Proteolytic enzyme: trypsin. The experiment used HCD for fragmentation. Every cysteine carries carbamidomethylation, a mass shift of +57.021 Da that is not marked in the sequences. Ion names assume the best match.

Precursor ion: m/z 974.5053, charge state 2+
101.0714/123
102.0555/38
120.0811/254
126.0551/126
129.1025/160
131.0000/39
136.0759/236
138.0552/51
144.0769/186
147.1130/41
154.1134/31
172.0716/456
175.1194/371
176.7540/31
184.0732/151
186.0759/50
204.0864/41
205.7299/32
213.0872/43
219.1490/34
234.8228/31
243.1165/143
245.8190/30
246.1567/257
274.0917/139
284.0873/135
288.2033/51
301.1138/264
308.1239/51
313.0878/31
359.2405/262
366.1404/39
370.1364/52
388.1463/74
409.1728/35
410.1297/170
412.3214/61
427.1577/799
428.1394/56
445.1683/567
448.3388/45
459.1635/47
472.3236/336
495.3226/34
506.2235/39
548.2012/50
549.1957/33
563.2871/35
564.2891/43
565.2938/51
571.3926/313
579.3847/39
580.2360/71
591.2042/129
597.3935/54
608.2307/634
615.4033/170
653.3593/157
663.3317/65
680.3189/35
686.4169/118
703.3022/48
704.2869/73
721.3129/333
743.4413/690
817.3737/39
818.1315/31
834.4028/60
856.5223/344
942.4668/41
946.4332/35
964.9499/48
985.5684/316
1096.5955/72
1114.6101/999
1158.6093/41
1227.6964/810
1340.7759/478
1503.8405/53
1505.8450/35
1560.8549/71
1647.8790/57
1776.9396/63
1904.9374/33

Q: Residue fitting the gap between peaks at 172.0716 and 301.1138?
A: Here the gap is 129.0422, a match for glutamate (E) with its residue mass of 129.0426.

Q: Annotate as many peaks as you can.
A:
175.1194  y1
246.1567  y2
359.2405  y3
472.3236  y4
571.3926  y5
686.4169  y6
743.4413  y7
856.5223  y8
985.5684  y9
1114.6101  y10
1227.6964  y11
1340.7759  y12
1503.8405  y13
1560.8549  y14
1776.9396  y16
172.0716  b1
301.1138  b2
388.1463  b3
445.1683  b4
608.2307  b5
721.3129  b6
834.4028  b7
1096.5955  y10-H2O
284.0873  b2-NH3
370.1364  b3-H2O
427.1577  b4-H2O
428.1394  b4-NH3
591.2042  b5-NH3
703.3022  b6-H2O
704.2869  b6-NH3
817.3737  b7-NH3
144.0769  a1
580.2360  a5
308.1239  internal-SGY
101.0714  immonium Q
102.0555  immonium E
136.0759  immonium Y

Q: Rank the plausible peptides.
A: (+43.01)-QESGYLIEEIGDVLLAR, very high, 99%